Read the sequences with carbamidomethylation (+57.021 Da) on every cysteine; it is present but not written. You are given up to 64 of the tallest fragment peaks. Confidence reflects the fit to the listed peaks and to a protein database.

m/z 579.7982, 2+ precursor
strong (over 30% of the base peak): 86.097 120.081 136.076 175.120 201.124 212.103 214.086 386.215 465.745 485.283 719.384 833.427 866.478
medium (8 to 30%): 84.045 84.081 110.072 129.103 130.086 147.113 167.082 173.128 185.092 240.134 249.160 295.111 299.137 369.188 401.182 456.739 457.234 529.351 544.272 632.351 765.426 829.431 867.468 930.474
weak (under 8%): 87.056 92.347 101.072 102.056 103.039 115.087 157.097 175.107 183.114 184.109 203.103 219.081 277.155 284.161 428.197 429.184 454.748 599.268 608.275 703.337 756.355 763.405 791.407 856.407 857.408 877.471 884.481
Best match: DLPNSFVPNR (0.99)
Mods: none
Calculated mass: 1157.5829 Da
Explained intensity: 55%
Bonds covered: 7 of 9
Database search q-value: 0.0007
Protein match: 7-cyano-7-deazaguanine synthase (queC, O25356)
Location: 92-101
Protein's organism: Helicobacter pylori
Neutral mass: 1157.582 Da
Order taken from the database: D1-L2, P8-N9
Ion assignments:
- 86.097: imm(L/I)
- 87.056: imm(N)
- 120.081: imm(F)
- 175.120: y1
- 184.109: int. PN-28
- 201.124: a2
- 212.103: int. PN
- 299.137: int. PNS
- 369.188: y3-17
- 386.215: y3
- 456.739: y8-18(2+)
- 457.234: y8-17(2+)
- 465.745: y8(2+)
- 485.283: y4
- 632.351: y5
- 719.384: y6
- 756.355: b7-17
- 833.427: y7
- 930.474: y8

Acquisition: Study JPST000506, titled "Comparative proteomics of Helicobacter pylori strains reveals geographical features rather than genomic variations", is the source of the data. Recorded for this sample: organism: Helicobacter pylori. Enzymatic digestion was performed using trypsin.